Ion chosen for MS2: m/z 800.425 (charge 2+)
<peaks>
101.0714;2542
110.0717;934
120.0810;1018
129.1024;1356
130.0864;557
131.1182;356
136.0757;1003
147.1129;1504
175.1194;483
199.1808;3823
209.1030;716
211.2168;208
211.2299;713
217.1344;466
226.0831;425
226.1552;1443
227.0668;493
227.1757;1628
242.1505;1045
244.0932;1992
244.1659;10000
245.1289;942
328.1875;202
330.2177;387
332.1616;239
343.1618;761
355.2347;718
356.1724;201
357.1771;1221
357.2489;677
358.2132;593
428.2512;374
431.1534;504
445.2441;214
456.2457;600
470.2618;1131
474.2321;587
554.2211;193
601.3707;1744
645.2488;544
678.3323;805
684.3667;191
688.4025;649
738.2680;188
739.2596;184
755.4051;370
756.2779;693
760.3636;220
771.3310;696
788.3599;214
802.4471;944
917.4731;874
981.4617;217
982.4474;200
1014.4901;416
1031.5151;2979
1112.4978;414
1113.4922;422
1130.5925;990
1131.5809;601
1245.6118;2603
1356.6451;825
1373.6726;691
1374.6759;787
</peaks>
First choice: ILQDVNDNSPFIPK (confidence 99%)
Modified residues: none | Calculated mass: 1598.8304 Da | Intensity explained: 81% | Cleavages seen: 11 of 13 | From protein: Desmocollin-2 (DSC2, Q02487) | Species: Homo sapiens | Order not fixed by the main ion series: P10-F11
Peak labels:
101.0714 imm. Q
120.0810 imm. F
129.1024 y1-H2O
130.0864 y1-NH3
147.1129 y1
199.1808 a2
217.1344 internal PF-CO
226.1552 y2-H2O
227.1757 b2
242.1505 internal LQ
244.0932 internal QD
244.1659 y2
245.1289 internal PF
332.1616 internal SPF
343.1618 internal QDV
355.2347 b3
357.1771 internal LQD
357.2489 y3
358.2132 internal PFI
431.1534 internal NDNS
445.2441 internal SPFI
456.2457 internal LQDV
470.2618 b4
601.3707 y5
678.3323 y12-H2O++
688.4025 y6
802.4471 y7
917.4731 y8
981.4617 b9-H2O
982.4474 b9-NH3
1014.4901 y9-NH3
1031.5151 y9
1130.5925 y10
1245.6118 y11
1356.6451 y12-NH3
1373.6726 y12
1374.6759 y12 M+1

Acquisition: The sample is from Homo sapiens. Sample details: material: stimulated saliva; extract: LysC and trypsin digest; method: nano-LC C18 reversed phase, Q Exactive HF, top12 DDA HCD. Fragmentation used: HCD.